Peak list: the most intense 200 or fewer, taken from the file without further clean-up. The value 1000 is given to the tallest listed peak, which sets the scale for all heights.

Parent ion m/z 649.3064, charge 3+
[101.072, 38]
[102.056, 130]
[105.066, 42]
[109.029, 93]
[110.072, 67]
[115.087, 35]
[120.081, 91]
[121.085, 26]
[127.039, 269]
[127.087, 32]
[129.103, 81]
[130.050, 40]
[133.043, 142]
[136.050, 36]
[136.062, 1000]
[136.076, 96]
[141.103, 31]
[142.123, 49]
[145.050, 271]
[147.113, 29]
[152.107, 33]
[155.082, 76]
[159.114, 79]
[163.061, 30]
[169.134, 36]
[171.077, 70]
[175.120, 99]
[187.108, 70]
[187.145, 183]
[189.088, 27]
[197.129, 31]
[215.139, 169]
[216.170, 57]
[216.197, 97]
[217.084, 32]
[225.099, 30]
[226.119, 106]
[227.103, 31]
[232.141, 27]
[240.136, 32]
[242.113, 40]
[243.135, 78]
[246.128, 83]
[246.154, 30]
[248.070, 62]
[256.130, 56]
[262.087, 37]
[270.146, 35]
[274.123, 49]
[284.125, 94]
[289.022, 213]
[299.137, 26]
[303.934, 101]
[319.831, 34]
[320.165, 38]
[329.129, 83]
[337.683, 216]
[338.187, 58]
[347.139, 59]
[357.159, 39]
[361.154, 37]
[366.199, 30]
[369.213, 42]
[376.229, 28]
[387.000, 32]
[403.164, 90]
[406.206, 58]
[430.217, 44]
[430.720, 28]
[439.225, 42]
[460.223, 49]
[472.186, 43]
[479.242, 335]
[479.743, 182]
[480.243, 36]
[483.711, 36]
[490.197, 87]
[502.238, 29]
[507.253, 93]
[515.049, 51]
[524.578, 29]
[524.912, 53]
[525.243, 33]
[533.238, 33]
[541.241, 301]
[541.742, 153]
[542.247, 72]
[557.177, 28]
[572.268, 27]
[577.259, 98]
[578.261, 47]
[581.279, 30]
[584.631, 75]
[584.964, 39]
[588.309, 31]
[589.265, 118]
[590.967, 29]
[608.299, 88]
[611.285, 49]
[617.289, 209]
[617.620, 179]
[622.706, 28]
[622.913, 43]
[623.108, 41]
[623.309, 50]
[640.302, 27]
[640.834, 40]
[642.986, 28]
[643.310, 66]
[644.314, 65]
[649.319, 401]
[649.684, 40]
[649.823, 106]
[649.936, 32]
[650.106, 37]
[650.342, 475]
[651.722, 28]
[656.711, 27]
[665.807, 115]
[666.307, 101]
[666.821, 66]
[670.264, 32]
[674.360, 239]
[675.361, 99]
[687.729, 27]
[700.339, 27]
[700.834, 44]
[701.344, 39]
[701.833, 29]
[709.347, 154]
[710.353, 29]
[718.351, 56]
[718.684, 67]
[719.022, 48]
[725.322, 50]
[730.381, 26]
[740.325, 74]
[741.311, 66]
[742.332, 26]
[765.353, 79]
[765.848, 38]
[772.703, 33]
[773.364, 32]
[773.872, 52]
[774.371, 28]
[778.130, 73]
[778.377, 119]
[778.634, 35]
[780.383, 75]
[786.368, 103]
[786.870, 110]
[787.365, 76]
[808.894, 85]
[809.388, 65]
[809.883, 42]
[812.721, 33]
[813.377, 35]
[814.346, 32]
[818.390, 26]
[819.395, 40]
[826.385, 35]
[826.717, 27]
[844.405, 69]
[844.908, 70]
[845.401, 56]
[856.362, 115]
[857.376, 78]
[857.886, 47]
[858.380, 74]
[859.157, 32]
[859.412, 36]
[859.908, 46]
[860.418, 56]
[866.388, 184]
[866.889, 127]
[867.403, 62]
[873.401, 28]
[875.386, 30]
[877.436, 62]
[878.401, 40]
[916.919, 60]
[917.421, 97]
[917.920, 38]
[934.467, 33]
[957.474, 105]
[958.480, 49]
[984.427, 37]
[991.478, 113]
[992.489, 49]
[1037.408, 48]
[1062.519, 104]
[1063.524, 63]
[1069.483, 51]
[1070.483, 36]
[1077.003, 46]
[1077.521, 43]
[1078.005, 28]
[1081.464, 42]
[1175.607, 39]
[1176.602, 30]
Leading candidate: LTC(+57.02)GDSHLAGGPATTTSGSR
Confidence: 99%
Formula: C77H128N26O31S | Calculated mass: 1944.8960 Da | Share of listed intensity explained: 21% | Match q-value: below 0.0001 | From protein: Sex comb on midleg-like protein 4 (Scml4, Q80VG1) | Location: 266-285 | Species: Mus musculus | Observed mass: 1944.897 Da | Stretches of unproven order: G4-D5, S6-H7, S17-S19
Matched peaks:
866.388 y18(2+)
187.145 a2
215.139 b2
709.347 y7
133.043 imm C(cam)
866.889 y18(2+) M+1
991.478 y11
786.870 y17(2+) M+1
226.119 int(GPA)
1062.519 y12
786.368 y17(2+)
175.120 y1
917.421 y10-NH3
507.253 y5
608.299 y6
857.376 y18-H2O(2+)
787.365 y17(2+) M+2
780.383 y8
110.072 imm H
643.310 parent-H2O(3+)
1063.524 y12 M+1
877.436 y9
916.919 y19(2+)
406.206 y4
860.418 y9-NH3
1069.483 b11
992.489 y11 M+1
430.217 y9-H2O(2+)
439.225 y9(2+)
357.159 b3-H2O
1175.607 y13
1070.483 b11 M+1
859.412 y9-H2O
270.146 int(PAT)
934.467 y10
588.309 y13(2+)
197.129 b2-H2O
1176.602 y13 M+1
710.353 y7 M+1
430.720 y9-H2O(2+) M+1
700.339 y15(2+)

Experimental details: Sample: Mus musculus. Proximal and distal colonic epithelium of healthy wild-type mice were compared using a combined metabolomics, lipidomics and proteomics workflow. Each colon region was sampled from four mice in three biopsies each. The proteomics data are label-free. Sample details: genotype: wild type; health: healthy. The proteins had been digested by trypsin. Spectra were recorded on Q Exactive HF-X using HCD fragmentation.